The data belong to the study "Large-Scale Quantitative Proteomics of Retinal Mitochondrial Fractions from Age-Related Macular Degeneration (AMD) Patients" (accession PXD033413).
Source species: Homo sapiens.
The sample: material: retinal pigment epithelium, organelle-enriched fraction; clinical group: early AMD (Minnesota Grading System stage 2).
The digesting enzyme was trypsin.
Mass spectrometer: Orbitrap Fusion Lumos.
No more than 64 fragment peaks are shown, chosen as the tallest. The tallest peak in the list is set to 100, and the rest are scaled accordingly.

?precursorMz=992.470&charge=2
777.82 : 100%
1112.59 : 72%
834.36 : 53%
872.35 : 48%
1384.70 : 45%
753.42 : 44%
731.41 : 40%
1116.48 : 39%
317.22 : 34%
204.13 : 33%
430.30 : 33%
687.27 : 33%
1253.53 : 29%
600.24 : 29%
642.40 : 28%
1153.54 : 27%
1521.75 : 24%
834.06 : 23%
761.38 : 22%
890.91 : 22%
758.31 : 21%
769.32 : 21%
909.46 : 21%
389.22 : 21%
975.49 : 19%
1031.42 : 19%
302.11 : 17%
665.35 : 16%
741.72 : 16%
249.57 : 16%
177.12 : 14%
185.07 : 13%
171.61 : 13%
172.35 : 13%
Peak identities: 777.82 b13++ | 1112.59 y9 | 834.36 b14++ | 872.35 b8 | 1384.70 y12 | 731.41 y6 | 1116.48 b10 | 317.22 y3 | 204.13 y2 | 430.30 y4 | 687.27 b6 | 1253.53 b11 | 600.24 b5 | 1521.75 y13 | 761.38 y13++ | 890.91 b15++ | 758.31 b7 | 302.11 internal-WD
Sequences that fit:
1) FGEEHSANPFHWDLIGK (confidence 99%)
PTMs: none
Chemical formula: C92H126N24O26
Calculated monoisotopic mass: 1982.9275 Da
Share of listed intensity explained: 68%
Cleavages seen: 10 of 16
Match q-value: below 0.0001
Protein match: Retinal-specific phospholipid-transporting ATPase ABCA4 (ABCA4, P78363)
Position in protein: 1861-1877
Protein's organism: Homo sapiens
Neutral mass: 1982.925 Da
Residues the ladder does not order: F1-E4, P9-F10, W12-D13, G16-K17